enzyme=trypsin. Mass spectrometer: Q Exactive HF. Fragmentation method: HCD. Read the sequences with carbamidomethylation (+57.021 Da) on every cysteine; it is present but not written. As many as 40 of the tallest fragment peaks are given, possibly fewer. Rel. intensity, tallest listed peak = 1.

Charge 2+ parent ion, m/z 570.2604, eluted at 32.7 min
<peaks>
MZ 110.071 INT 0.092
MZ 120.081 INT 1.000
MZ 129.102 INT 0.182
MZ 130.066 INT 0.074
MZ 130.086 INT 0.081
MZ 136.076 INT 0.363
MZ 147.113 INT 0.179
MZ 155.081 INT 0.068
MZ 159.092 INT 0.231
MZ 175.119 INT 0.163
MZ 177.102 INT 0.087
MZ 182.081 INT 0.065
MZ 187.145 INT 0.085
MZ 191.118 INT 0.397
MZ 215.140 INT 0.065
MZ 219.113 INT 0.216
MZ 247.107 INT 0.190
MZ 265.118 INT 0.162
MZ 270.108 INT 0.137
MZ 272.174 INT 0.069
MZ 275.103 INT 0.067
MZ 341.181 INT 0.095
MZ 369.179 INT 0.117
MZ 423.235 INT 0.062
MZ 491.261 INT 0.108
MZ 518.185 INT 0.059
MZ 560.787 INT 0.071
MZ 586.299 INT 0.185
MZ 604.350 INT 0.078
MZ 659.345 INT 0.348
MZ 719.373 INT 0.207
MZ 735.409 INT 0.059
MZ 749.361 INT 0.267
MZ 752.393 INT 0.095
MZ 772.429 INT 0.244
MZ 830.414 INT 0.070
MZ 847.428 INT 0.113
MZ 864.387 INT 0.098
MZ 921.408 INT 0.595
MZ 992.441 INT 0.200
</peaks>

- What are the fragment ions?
  120.081 = F immonium | 921.408 = y7 | 191.118 = a2 | 136.076 = Y immonium | 749.361 = y5 | 219.113 = b2 | 992.441 = y8 | 586.299 = y4 | 175.119 = y1 | 864.387 = y6 | 423.235 = y3

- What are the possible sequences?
  1) FAGN[Deamidated]YYFTR - 99%

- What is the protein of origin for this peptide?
  non-specific serine/threonine protein kinase (F2P81_005521, A0A6A4TAS1), residues 1486 to 1494; the same sequence is also encoded elsewhere (other genes: 2).

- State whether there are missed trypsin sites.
  No.

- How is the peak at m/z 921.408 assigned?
  Peak m/z 921.408 -> y7: the last 7 residues (GNYYFTR), charge 1+.

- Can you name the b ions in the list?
  b2.